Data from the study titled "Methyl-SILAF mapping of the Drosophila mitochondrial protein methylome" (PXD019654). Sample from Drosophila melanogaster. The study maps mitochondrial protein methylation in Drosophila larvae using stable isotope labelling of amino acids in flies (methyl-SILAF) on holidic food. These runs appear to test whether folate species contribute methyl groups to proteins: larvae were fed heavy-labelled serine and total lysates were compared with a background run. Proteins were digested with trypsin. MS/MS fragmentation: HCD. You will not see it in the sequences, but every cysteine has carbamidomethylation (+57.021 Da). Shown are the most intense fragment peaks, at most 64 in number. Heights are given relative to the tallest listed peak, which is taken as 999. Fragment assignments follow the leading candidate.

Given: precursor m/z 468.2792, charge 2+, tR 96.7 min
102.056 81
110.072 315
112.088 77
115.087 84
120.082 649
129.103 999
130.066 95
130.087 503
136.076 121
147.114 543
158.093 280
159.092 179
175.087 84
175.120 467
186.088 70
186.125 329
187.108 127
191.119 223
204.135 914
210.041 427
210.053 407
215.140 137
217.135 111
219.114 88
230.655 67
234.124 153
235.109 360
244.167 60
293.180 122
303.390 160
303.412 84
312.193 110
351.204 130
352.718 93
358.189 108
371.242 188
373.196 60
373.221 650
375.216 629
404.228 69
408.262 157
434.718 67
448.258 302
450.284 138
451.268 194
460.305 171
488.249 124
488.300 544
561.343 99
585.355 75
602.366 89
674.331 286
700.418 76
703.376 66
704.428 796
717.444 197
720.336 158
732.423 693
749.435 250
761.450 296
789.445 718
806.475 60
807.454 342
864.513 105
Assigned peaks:
147.114: y1 +K
204.135: y2 +G
351.204: y3 +F
448.258: y4 +P
561.343: y5 +I
717.444: y6 +R
864.513: y7 +F
219.114: b2 +AF
375.216: b3 +R
488.300: b4 +I
585.355: b5 +P
293.180: b5 2+
732.423: b6 +F
789.445: b7 +G
129.103: y1-H2O
130.087: y1-NH3
186.125: y2-H2O
187.108: y2-NH3
700.418: y6-NH3
358.189: b3-NH3
191.119: a2
460.305: a4
704.428: a6
761.450: a7
112.088: imm(R-NH3)
120.082: imm(F)
Top candidate: AFRIPFGK
Posterior probability: 99%
Formula: C46H70N12O9 | Monoisotopic mass: 934.5389 Da | Cleavages seen: 7 of 7 | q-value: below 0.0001 | Protein match: GEO11443p1 (UQCR-6.4, Q500Y7) | Location: 2-9 | Measured neutral mass: 934.544 Da